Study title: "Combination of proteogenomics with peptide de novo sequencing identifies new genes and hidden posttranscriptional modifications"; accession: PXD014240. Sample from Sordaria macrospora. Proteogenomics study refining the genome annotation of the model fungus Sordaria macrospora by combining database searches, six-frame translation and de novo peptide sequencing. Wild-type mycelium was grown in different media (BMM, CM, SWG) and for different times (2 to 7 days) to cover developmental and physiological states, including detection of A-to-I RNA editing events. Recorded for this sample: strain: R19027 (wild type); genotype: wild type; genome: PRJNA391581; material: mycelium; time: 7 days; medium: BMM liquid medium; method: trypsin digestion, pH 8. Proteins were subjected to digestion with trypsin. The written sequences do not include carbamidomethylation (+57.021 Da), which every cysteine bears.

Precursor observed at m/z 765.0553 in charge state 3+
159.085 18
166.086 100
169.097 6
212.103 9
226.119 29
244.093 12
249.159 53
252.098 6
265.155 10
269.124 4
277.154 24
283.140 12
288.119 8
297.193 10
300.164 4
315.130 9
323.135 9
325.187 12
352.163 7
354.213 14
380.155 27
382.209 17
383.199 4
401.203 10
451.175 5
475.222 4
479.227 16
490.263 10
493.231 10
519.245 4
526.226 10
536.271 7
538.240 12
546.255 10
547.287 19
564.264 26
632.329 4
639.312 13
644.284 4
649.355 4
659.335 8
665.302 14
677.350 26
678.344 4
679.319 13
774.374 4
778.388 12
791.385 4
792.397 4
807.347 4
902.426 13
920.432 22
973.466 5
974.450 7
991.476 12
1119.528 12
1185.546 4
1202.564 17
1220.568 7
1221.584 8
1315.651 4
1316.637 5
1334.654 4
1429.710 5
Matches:
1) LYTDAINEAQTILWNGPAGVF	0.99
Modified residues: none | Chemical formula: C106H157N25O32 | Monoisotopic mass: 2292.1426 Da | Share of listed intensity explained: 67% | Bond coverage: 13 of 20 | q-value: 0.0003 | Taxon: Sordaria macrospora | Measured neutral mass: 2292.144 Da | Termini: one end was not made by the enzyme | Order not shown by the fragments: L1-Y2, T3-D4, I12-N15, P17-G19
What each peak is: 166.09 = y(1); 169.10 = PA internal; 226.12 = GPA internal; 244.09 = NE internal; 249.16 = a(2); 265.16 = y(2); 269.12 = NGP internal; 277.15 = b(2); 283.14 = GPAG internal; 288.12 = TDA internal; 315.13 = NEA internal; 325.19 = PAGV internal; 401.20 = TDAI internal; 475.22 = b(4)-H2O; 490.26 = y(5); 493.23 = b(4); 536.27 = a(5); 546.26 = b(5)-H2O; 547.29 = y(6); 564.26 = b(5); 649.36 = a(6); 659.34 = b(6)-H2O; 677.35 = b(6); 774.37 = b(7)-NH3; 791.39 = b(7); 902.43 = b(8)-H2O; 920.43 = b(8); 973.47 = b(9)-H2O; 974.45 = b(9)-NH3; 991.48 = b(9); 1119.53 = b(10); 1202.56 = b(11)-H2O; 1220.57 = b(11); 1315.65 = b(12)-H2O; 1316.64 = b(12)-NH3; 1429.71 = b(13)-NH3